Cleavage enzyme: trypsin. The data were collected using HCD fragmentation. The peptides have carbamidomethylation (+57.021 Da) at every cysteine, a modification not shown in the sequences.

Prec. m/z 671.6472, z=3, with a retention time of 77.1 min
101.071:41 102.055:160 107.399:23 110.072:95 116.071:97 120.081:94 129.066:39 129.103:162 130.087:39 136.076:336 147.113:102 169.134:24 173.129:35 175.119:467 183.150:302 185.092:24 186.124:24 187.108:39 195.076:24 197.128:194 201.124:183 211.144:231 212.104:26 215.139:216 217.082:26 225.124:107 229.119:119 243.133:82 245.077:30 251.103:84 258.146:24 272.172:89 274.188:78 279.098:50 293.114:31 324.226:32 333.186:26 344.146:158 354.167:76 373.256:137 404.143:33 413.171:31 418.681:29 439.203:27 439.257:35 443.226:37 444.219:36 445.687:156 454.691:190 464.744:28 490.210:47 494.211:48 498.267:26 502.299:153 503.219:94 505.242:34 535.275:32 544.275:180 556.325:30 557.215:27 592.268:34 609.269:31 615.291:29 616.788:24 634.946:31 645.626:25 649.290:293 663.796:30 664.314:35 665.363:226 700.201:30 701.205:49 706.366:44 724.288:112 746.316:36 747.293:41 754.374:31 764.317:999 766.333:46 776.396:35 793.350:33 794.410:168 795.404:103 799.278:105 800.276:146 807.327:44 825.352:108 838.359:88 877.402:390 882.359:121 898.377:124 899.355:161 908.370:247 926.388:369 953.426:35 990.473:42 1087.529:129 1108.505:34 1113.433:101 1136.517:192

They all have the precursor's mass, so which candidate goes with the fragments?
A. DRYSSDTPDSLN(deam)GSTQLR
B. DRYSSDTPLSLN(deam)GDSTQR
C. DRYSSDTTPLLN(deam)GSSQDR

DRYSSDTTPLLN(deam)GSSQDR (C).

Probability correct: 0.99
Interpreted peaks: 175.12 y(1) +R | 505.24 y(4) +SQD | 592.27 y(5) +S | 649.29 y(6) +G | 764.32 y(7) +N(deam) | 877.40 y(8) +L | 439.20 y(8)^2+ | 990.47 y(9) +L | 1087.53 y(10) +P | 544.28 y(10)^2+ | 609.27 b(5) | 724.29 b(6) +D | 825.35 b(7) +T | 413.17 b(7)^2+ | 926.39 b(8) +T | 1136.52 b(10) +PL | 746.32 y(7)-H2O | 747.29 y(7)-NH3 | 535.28 y(10)-H2O^2+ | 807.33 b(7)-H2O | 908.37 b(8)-H2O | 454.69 b(8)-H2O^2+ | 503.22 b(9)-H2O^2+ | 616.79 b(11)-NH3^2+ | 183.15 PL-CO internal | 201.12 LN(deam)-CO internal | 211.14 PL internal | 217.08 DT internal | 229.12 LN(deam) internal | 251.10 YS internal | 324.23 PLL internal | 439.26 PLLN(deam) internal | 101.07 immonium Q | 136.08 immonium Y